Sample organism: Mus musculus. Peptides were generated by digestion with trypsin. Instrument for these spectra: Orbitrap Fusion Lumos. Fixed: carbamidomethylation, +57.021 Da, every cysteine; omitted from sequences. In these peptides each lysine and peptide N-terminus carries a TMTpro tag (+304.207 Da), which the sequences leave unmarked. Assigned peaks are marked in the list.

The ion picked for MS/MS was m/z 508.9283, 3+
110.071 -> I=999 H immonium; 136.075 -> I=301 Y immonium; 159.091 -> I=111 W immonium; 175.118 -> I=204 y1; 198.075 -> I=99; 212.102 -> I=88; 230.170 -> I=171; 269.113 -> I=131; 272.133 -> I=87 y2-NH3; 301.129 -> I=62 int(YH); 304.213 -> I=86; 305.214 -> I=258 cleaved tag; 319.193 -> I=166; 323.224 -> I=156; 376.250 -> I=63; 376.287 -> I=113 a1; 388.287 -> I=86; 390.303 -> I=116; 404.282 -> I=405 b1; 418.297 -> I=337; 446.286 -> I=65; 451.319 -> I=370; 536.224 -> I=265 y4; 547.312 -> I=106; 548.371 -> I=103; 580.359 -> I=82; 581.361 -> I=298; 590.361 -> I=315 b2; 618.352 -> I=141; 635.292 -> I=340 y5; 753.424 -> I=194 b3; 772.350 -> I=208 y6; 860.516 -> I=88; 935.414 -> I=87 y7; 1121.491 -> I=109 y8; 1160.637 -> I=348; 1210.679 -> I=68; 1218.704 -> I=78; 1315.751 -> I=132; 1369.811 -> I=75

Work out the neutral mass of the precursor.
That works out to 1523.763 Da: (m/z − 1.00728) × 3.

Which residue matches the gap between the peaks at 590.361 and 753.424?
Delta = 163.063; match: tyrosine (Y) (residue mass 163.063).

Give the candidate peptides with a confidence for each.
1. VWYHVCSNR	99%

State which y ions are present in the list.
y1, y4, y5, y6, y7 and y8.

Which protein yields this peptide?
ATP-dependent RNA helicase DDX1 (Ddx1, Q91VR5), residues 626 to 634.

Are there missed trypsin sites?
Missed cleavages: none.